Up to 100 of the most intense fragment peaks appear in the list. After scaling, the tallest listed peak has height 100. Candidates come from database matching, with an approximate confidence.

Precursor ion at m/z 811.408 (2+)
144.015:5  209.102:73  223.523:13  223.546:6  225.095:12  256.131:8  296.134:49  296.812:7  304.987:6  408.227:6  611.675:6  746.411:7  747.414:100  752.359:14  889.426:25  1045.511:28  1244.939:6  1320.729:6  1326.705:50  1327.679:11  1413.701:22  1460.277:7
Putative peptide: AHSPALGVHSFSGAQR
Certainty: high, 90%
Elemental formula: C70H108N24O21
Calculated mass: 1620.8121 Da
Matched intensity: 59%
Bonds covered: 5 of 15
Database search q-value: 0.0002
Taxon: Mus musculus
Precursor neutral mass: 1620.801 Da
Order taken from the database: A1-H2, P4-L6, G7-V8, S10-R16
Ions assigned: 209.102 b2, 225.095 HS internal, 296.134 b3, 752.359 y7, 889.426 y8, 1045.511 y10, 1326.705 y13, 1413.701 y14

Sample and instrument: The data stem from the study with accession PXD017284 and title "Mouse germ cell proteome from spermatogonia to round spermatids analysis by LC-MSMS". The sample under study is from Mus musculus. Experimental condition: material: male germ cells; fraction: fraction 5. Peptides were produced with trypsin as the protease. Acquisition details: instrument Q Exactive HF, fragmentation HCD.